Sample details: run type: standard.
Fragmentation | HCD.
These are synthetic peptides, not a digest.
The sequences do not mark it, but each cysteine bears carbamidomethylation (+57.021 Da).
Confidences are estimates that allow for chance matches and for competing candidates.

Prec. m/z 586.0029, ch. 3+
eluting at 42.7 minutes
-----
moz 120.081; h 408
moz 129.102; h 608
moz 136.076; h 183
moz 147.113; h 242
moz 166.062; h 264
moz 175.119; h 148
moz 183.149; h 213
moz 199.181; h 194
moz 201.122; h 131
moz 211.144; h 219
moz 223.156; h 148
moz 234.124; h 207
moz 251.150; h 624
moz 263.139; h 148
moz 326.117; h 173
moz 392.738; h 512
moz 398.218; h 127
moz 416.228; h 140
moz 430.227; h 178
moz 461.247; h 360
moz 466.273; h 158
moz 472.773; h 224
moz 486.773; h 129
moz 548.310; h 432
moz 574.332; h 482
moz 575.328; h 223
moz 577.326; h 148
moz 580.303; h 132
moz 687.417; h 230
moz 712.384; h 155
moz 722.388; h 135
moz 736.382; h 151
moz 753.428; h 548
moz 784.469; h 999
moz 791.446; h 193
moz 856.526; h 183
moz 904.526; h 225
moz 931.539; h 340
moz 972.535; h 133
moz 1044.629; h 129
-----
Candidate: IHFEGKIFPLISQAR
Match probability: 0.99
PTMs: none
Chemical formula: C83H130N22O20
Precursor mass error: +2.1 ppm
Matched intensity: 64%
Residues the ladder does not order: E4-K6, S12-A14
Fragment matches:
  175.12 y1
  461.25 y4
  574.33 y5
  687.42 y6
  784.47 y7
  392.74 y7^2+
  931.54 y8
  466.27 y8^2+
  1044.63 y9
  753.43 y13^2+
  548.31 y14^3+
  251.15 b2
  398.22 b3
  712.38 b6
  972.54 b8
  486.77 b8^2+
  791.45 b14^2+
  223.16 a2
  183.15 internal-PL-28
  201.12 internal-IS
  211.14 internal-PL
  120.08 Imm-F